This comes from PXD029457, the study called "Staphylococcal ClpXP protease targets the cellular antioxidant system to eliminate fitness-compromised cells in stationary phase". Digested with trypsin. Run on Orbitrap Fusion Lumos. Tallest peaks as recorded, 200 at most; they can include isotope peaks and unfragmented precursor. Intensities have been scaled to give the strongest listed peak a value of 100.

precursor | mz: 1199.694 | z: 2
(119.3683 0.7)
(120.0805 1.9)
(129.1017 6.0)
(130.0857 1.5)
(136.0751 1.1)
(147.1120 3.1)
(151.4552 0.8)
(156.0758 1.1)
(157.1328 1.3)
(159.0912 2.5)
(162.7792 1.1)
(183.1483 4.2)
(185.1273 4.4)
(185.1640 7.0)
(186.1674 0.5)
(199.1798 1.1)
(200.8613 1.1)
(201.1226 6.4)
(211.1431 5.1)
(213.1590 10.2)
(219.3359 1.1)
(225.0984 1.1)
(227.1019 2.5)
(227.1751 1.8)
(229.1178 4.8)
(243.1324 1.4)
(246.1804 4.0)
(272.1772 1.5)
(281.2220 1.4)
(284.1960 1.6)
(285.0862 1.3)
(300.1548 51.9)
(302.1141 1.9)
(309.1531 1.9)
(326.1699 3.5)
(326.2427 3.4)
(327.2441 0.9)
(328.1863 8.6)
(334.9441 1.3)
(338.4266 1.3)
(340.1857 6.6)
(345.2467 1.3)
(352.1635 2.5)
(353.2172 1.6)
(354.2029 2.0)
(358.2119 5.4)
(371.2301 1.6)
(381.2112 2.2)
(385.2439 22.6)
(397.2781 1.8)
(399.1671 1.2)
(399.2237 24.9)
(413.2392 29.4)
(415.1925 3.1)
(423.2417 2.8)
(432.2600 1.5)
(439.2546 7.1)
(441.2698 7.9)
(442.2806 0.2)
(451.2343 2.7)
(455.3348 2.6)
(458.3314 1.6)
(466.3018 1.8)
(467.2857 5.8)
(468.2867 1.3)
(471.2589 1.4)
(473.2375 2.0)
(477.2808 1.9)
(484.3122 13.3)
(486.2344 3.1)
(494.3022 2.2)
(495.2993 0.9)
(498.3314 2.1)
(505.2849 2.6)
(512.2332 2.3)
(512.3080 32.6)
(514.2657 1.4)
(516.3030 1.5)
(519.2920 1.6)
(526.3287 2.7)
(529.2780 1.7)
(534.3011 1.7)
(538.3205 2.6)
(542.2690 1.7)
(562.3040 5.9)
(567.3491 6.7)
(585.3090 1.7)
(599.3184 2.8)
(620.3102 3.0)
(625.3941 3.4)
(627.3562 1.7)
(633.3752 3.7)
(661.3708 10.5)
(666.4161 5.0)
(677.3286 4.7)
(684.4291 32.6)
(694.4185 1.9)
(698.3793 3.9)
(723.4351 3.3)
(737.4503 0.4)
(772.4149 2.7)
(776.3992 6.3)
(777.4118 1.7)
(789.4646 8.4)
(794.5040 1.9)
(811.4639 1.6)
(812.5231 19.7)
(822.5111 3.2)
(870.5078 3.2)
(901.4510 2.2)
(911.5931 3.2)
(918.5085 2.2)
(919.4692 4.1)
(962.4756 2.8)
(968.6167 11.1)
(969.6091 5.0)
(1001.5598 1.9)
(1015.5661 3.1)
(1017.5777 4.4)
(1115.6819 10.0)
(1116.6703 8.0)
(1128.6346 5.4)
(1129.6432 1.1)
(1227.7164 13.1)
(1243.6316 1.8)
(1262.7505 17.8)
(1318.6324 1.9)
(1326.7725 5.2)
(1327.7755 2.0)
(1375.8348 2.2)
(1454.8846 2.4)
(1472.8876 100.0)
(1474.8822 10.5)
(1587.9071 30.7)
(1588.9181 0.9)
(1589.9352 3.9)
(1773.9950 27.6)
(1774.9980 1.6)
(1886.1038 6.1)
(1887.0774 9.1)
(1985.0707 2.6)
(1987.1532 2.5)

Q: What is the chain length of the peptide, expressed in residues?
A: 21 residues in total.

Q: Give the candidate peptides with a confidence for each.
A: LADIVLWDPIFFGVKPELVVK
Posterior probability: 99%

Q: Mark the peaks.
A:
mz,ion
147.11,y1
246.18,y2
345.25,y3
458.33,y4
684.43,y6
812.52,y7
911.59,y8
968.62,y9
1115.68,y10
1262.75,y11
1375.83,y12
1472.89,y13
1587.91,y14
1774.00,y15
1887.08,y16
185.13,b2
300.15,b3
413.24,b4
512.31,b5
625.39,b6
811.46,b7
129.10,y1-H2O
130.09,y1-NH3
666.42,y6-H2O
1454.88,y13-H2O
494.30,b5-H2O
157.13,a2
385.24,a4
484.31,a5
183.15,int(PI-CO)
185.16,int(IV-CO)
201.12,int(DI-CO)
211.14,int(PI)
213.16,int(IV)
227.10,int(PE)
229.12,int(DI)
243.13,int(EL)
302.11,int(WD)
326.17,int(DPI)
326.24,int(IVL)
328.19,int(DIV)
340.19,int(PEL)
352.16,int(FFG)
358.21,int(PIF)
399.17,int(WDP)
399.22,int(ADIV)
432.26,int(FGVK)
439.25,int(PELV)
441.27,int(DIVL)
451.23,int(FFGV)
473.24,int(DPIF)
514.27,int(VLWD)
538.32,int(PELVV)
562.30,int(PIFFG)
661.37,int(PIFFGV)
120.08,immonium F
159.09,immonium W
186.17,int(IV-CO) iso1
327.24,int(IVL) iso1
1588.92,y14 iso1
1775.00,y15 iso1

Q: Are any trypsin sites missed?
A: Zero.

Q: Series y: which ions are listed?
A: y1, y2, y3, y4, y6, y7, y8, y9, y10, y11, y12, y13, y14, y15 and y16.